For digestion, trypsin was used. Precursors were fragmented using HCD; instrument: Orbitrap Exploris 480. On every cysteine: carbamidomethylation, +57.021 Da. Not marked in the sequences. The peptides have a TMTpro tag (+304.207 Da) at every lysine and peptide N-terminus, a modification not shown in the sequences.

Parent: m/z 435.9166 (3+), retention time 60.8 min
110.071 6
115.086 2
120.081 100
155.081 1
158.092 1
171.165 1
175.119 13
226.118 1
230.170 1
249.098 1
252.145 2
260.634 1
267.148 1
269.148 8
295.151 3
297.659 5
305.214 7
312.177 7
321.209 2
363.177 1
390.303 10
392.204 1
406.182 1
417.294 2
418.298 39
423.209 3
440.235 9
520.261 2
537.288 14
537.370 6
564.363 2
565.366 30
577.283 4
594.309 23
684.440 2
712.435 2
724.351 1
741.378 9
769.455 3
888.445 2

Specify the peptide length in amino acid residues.
Residues: 8.

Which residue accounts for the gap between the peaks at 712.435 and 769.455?
Gap: 57.020 | Match: glycine (G) | Residue mass: 57.021

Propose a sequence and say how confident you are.
LFFGPQHR
ID confidence: almost certain, 99%
Other contenders: n/a

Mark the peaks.
175.119 y1 +R, 312.177 y2 +H, 440.235 y3 +Q, 537.288 y4 +P, 269.148 y4++, 594.309 y5 +G, 297.659 y5++, 741.378 y6 +F, 888.445 y7 +F, 418.298 b1 +L, 565.366 b2 +F, 712.435 b3 +F, 769.455 b4 +G, 158.092 y1-NH3, 295.151 y2-NH3, 423.209 y3-NH3, 520.261 y4-NH3, 260.634 y4-NH3++, 577.283 y5-NH3, 724.351 y6-NH3, 390.303 a1, 537.370 a2, 684.440 a3, 155.081 internal GP, 226.118 internal PQ, 363.177 internal PQH, 110.071 Imm-H, 120.081 Imm-F, 305.214 intact tag